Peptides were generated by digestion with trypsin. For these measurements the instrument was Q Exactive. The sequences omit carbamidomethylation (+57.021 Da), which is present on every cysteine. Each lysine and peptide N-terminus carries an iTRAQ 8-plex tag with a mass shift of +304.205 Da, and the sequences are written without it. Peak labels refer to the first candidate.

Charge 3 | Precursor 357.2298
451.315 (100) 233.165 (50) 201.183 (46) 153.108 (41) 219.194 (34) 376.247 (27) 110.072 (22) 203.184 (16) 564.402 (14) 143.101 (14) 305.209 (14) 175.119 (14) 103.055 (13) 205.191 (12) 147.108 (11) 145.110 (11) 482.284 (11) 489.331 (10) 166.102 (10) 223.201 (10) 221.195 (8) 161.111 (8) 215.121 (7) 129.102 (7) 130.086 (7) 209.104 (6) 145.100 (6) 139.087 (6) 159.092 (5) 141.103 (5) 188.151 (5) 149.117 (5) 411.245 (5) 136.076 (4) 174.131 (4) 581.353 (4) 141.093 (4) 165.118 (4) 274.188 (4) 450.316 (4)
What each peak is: 175.119 (y1 +R), 274.188 (y2 +V), 411.245 (y3 +H), 482.284 (y4 +A), 581.353 (y5 +V), 376.247 (b1 +A), 489.331 (b2 +L), 110.072 (imm(H))
Possible identities:
#1 ALVAHVR (high, 99%)
Mods: only the fixed ones
Calculated mass: 1068.6711 Da
Precursor mass error: -3.3 ppm
Bond coverage: 6 of 6
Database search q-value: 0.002